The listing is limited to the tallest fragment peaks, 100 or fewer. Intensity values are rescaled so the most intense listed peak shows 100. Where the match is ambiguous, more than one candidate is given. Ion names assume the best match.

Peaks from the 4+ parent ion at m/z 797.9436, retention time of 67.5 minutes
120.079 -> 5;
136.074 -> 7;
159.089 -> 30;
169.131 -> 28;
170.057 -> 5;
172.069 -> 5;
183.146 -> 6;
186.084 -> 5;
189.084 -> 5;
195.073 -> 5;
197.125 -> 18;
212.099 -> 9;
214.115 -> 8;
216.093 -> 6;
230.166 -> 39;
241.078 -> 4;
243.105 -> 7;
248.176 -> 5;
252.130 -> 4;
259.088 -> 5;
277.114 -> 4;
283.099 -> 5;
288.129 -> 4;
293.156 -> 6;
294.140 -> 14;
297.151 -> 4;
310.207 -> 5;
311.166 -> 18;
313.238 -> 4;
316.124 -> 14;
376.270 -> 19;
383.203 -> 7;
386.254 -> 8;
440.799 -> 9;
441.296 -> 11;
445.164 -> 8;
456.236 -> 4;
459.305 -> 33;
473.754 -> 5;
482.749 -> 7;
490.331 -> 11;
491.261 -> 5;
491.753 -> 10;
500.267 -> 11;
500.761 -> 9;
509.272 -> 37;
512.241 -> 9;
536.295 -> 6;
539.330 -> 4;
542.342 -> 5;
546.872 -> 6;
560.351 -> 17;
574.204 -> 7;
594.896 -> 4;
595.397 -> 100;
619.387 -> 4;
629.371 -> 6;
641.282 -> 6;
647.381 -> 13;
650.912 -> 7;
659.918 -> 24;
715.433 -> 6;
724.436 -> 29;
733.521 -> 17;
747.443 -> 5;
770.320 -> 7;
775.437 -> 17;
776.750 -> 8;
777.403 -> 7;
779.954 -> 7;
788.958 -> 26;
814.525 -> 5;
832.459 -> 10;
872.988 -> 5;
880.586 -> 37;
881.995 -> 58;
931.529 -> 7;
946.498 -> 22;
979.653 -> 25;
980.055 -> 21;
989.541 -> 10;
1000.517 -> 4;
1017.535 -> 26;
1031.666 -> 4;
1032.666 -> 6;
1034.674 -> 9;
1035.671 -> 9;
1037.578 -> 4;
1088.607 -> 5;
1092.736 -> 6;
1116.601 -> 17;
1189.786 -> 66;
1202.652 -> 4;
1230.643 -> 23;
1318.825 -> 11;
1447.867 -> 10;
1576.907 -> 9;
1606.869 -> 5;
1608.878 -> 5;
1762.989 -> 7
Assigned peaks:
376.27,y(1)
733.52,y(2)
880.59,y(3)
440.80,y(3)^2
979.65,y(4)
490.33,y(4)^2
1092.74,y(5)
546.87,y(5)^2
1189.79,y(6)
595.40,y(6)^2
1318.83,y(7)
659.92,y(7)^2
1447.87,y(8)
724.44,y(8)^2
1576.91,y(9)
788.96,y(9)^2
1762.99,y(10)
882.00,y(10)^2
931.53,y(11)^2
980.06,y(12)^2
459.31,b(2)
560.35,b(3)
647.38,b(4)
775.44,b(5)
832.46,b(6)
946.50,b(7)
473.75,b(7)^2
1017.54,b(8)
509.27,b(8)^2
1116.60,b(9)
1230.64,b(10)
650.91,y(7)-18^2
715.43,y(8)-18^2
779.95,y(9)-18^2
872.99,y(10)-18^2
441.30,b(2)-18
542.34,b(3)-18
629.37,b(4)-18
1000.52,b(8)-17
500.27,b(8)-18^2
500.76,b(8)-17^2
619.39,a(4)
747.44,a(5)
989.54,a(8)
1088.61,a(9)
1202.65,a(10)
169.13,int(PV-28)
172.07,int(GN)
186.08,int(QG)
189.08,int(TS)
197.13,int(PV)
212.10,int(NP)
214.12,int(VN)
216.09,int(SQ)
241.08,int(EE-18)
243.11,int(GNA)
259.09,int(EE)
288.13,int(WE-28)
310.21,int(PIV)
311.17,int(VNP)
316.12,int(WE)
383.20,int(PVW)
445.16,int(WEE)
512.24,int(PVWE)
574.20,int(WEEE)
641.28,int(PVWEE)
770.32,int(PVWEEE)
814.53,int(PIVFK[+229.1629])
120.08,immonium F
159.09,immonium W
230.17,cleaved tag
Match: TK[+229.1629]TSQGNAVNPVWEEEPIVFK[+229.1629]K[+229.1629]
Confidence: 99%
Mods: a TMT 6/10/11-plex tag on K2, a TMT 6/10/11-plex tag on K21 and a TMT 6/10/11-plex tag on K22
Calculated mass: 3187.7850 Da
Bonds covered: 20 of 21
Order not shown by the fragments: T1-K2

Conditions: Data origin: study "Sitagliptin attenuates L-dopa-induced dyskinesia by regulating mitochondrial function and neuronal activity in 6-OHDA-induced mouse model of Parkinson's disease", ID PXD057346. The sample analysed here came from Mus musculus. Sample details: run type: fraction series; material: striatum; mixed conditions: vehicle + L-dopa and sitagliptin + L-dopa; fraction: fraction 03. Protease used: trypsin. Mass spectrometer Orbitrap Exploris 240, fragmentation HCD.